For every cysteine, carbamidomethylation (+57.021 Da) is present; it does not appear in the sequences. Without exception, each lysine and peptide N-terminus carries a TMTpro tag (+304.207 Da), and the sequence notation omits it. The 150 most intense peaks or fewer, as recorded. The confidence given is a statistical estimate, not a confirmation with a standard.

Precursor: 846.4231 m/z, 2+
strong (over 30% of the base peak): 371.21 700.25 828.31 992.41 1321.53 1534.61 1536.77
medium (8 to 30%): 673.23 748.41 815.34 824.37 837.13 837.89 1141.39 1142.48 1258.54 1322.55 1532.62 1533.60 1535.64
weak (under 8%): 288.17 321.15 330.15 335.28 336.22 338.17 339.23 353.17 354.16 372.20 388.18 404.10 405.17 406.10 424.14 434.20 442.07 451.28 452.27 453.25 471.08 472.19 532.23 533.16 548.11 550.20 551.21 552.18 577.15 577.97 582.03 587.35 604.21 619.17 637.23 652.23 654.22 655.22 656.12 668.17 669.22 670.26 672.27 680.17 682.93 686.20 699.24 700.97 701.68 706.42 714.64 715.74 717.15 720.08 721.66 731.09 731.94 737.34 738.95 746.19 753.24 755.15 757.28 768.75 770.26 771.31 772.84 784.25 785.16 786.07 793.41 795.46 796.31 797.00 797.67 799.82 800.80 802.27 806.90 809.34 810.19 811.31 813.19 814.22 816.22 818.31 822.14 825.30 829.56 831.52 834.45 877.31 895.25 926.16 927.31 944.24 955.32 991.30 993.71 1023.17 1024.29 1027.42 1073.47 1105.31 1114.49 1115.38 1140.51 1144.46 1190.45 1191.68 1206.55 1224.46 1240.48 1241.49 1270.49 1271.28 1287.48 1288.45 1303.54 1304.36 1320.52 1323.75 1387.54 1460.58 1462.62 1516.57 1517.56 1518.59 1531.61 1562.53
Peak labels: {"353.17": "y3-H2O", "354.16": "y3-NH3", "371.21": "y3", "372.20": "y3 13C", "434.20": "b1", "548.11": "b2", "619.17": "b3", "700.25": "y6", "748.41": "b4", "815.34": "y7", "837.13": "precursor-H2O²⁺", "877.31": "b5", "992.41": "b6", "1073.47": "y9", "1105.31": "b7", "1144.46": "y10", "1206.55": "b8", "1240.48": "y11-H2O", "1258.54": "y11", "1303.54": "b9-H2O", "1304.36": "b9-H2O 13C", "1321.53": "b9", "1322.55": "b9 13C", "1517.56": "b11", "1518.59": "b11 13C"}
Rank 1: ENAEEDLTDPVR
Conf.: very strong, 99%
PTMs: only the fixed ones
Elemental formula: C64[13C]7H115N17[15N]2O28
Precursor error: -1.1 ppm
Explained intensity: 42%
Cleavages seen: 10 of 11
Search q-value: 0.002
Source protein: Spectrin alpha chain, non-erythrocytic 1 (SPTAN1, Q13813)
Protein positions: 2108-2119
Termini: one end was not made by the enzyme
Residues whose order the peaks leave open: P10-V11

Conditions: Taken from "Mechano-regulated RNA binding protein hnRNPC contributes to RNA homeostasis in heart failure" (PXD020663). This one is from Homo sapiens. Enzyme used for proteolysis: trypsin. Note that the data were acquired on Orbitrap Fusion Lumos with CID fragmentation. Fragment masses are of low resolution, good to about 0.5 m/z.